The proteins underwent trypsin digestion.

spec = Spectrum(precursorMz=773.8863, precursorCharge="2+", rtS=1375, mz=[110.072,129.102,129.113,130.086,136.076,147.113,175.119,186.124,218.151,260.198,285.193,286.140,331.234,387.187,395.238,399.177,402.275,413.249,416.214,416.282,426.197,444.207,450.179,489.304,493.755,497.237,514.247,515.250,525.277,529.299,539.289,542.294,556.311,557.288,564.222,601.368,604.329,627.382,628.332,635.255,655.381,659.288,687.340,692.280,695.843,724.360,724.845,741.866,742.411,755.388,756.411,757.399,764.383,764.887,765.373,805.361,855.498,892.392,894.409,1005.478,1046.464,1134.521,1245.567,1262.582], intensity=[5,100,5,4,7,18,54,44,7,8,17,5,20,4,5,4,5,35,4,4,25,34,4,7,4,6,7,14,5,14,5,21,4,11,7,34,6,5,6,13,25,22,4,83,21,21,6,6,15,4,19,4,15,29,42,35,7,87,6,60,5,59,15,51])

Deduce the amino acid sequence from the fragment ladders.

The neutral mass of the precursor (m/z 773.8863, 2+) is 1545.758 Da.

The y-ion series, read from the C-terminus, with a start of 19.018 (water plus a proton):
y1 175.119: +156.101 = R
y3 450.179: +275.060 = a gap that could be C(+57.02) + D
y4 564.222: +114.043 = N
y5 635.255: +71.033 = A
y6 692.280: +57.025 = G
y7 805.361: +113.081 = L/I
y8 892.392: +87.031 = S
y9 1005.478: +113.086 = L/I
y10 1134.521: +129.043 = E
y11 1262.582: +128.061 = Q
Whole peptide (MH+) minus the last y ion: 284.18 = a gap that could be K + R

b ions, from the N-terminus, starting at a proton (1.007):
b ion 285.193: +284.186 = a gap that could be K + R
b ion 413.249: +128.056 = Q
b ion 542.294: +129.045 = E
b ion 655.381: +113.087 = L/I
b ion 742.411: +87.030 = S
b ion 855.498: +113.087 = L/I

What the steps support is <284.186>QELSLGAN<275.060>R; they leave the rest open. I and L are not distinguished.

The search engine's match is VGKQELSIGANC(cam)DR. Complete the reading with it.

Gap 284.186 -> VGK (284.185)
Gap 275.060 -> C(cam)D (275.058)
The peptide's calculated mass is 1545.757 Da.

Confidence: confident
Ion assignments:
129.102: a_2
129.113: Imm-R
175.119: y_1
186.124: internal GK
285.193: b_3
395.238: b_4-18
413.249: b_4
450.179: y_3
542.294: b_5
564.222: y_4
627.382: a_6
635.255: y_5
655.381: b_6
692.280: y_6
695.843: y_12^2+
724.360: y_13^2+
742.411: b_7
764.887: p-18^2+
765.373: p-17^2+
805.361: y_7
855.498: b_8
892.392: y_8
1005.478: y_9
1134.521: y_10
1245.567: y_11-17
1262.582: y_11